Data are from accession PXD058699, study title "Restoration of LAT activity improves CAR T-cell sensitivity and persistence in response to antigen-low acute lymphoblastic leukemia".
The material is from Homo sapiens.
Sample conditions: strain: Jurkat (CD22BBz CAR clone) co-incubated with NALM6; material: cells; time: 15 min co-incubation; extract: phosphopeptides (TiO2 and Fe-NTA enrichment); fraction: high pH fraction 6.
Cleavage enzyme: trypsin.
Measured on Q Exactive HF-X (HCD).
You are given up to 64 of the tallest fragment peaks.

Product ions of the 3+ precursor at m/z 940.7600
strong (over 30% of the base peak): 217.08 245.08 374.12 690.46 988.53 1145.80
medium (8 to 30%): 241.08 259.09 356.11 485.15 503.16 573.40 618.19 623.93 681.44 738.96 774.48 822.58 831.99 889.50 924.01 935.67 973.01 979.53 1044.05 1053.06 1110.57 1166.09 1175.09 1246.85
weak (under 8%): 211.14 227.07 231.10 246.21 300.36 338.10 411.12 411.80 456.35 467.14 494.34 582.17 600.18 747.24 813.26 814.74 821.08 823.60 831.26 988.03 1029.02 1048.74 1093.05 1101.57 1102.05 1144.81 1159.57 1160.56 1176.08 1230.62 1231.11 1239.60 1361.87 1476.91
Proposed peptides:
- DEEEDEES(+79.97)DDADDTPILK(+4.03)PVSLLR(+6.02), confident
Modified residues: phosphorylation on S8, a SILAC label on K18 and a heavy SILAC label on R24 | Molecular formula: C107[13C]6H177[2H]4N28O53P | Calculated monoisotopic mass: 2819.2519 Da | Precursor error: +2.2 ppm | Backbone bonds with an ion: 18 of 23 | From protein: Histone acetyltransferase KAT6A (KAT6A, Q92794) | Protein positions: 1106-1129 | Organism: Homo sapiens | Stretches of unproven order: D1-E2, P19-V20, S21-R24
Assigned peaks:
- y4, 494.34
- y6, 690.46
- y7, 822.58
- y7++, 411.80
- y8, 935.67
- y9, 1048.74
- y10, 1145.80
- y10++, 573.40
- y11, 1246.85
- y11++, 623.93
- y12, 1361.87
- y12++, 681.44
- y13, 1476.91
- y13++, 738.96
- y14++, 774.48
- y15++, 831.99
- y16++, 889.50
- y17++, 973.01
- y19++, 1102.05
- y20++, 1159.57
- b2, 245.08
- b3, 374.12
- b4, 503.16
- b5, 618.19
- b6, 747.24
- y17-H3PO4++, 924.01
- y18-H3PO4++, 988.53
- y18-NH3++, 1029.02
- y19-H3PO4++, 1053.06
- y19-H2O++, 1093.05
- y20-H3PO4++, 1110.57
- y21-H3PO4++, 1175.09
- y22-H3PO4++, 1239.60
- b2-H2O, 227.07
- b3-H2O, 356.11
- b4-H2O, 485.15
- b5-H2O, 600.18
- a2, 217.08
- internal-PI, 211.14
- internal-EE-CO, 231.10
- internal-EE-H2O, 241.08
- internal-LK(+4.03), 246.21
- internal-EE, 259.09
- internal-PILK(+4.03), 456.35